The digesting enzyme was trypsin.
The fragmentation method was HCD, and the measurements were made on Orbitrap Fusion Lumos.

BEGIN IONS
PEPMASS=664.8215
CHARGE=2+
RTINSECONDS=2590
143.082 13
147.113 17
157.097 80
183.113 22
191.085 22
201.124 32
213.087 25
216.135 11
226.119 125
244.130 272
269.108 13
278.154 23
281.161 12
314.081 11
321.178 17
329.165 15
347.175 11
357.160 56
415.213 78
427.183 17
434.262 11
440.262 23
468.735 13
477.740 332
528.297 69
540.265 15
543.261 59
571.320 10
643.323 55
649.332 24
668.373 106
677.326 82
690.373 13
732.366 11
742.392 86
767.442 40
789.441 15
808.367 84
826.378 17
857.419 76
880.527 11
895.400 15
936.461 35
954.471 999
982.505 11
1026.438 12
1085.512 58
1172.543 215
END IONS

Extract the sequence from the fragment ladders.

The precursor is at m/z 664.8215, its charge is 2+, and its neutral mass is 1327.628 Da.

y-ion ladder, read starting at the C-terminus, from H2O plus a proton (19.018):
y1 147.113: +128.095 = K
y2 278.154: +131.041 = M
y3 415.213: +137.059 = H
y4 528.297: +113.084 = L/I
y5 643.323: +115.026 = D
y6 742.392: +99.069 = V
y7 857.419: +115.027 = D
y8 954.471: +97.052 = P
y9 1085.512: +131.041 = M
y10 1172.543: +87.031 = S
Remaining mass between the last y ion and MH+: 156.09 = possibly R, or G + V

We read the b series from the N-terminus, starting from a proton (1.007):
b ion 157.097: +156.090 = possibly R, or G + V
b ion 244.130: +87.033 = S

So far the sequence reads (156.090 Da)SMPDVDLHMK, with masses in place of the unread parts. I and L are not distinguished.

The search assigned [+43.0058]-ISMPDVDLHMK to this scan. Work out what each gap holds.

[+43.0058]-I weighs 156.090, for the gap of 156.090.
Total: 1327.626 Da calculated, 1327.628 Da from the precursor.

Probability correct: 85%
Explained peaks: y1+ = 147.11, b1+ = 157.10, PD internal = 213.09, a2+ = 216.14, b2-H2O+ = 226.12, b2+ = 244.13, HM internal = 269.11, y2+ = 278.15, a3+ = 347.18, b3-H2O+ = 357.16, y3+ = 415.21, PDVD internal = 427.18, y8-H2O++ = 468.74, y8++ = 477.74, y4+ = 528.30, PDVDL internal = 540.27, y9++ = 543.26, y5+ = 643.32, PDVDLH internal = 677.33, y6+ = 742.39, y7+ = 857.42, y8-H2O+ = 936.46, y8+ = 954.47, y9+ = 1085.51, y10+ = 1172.54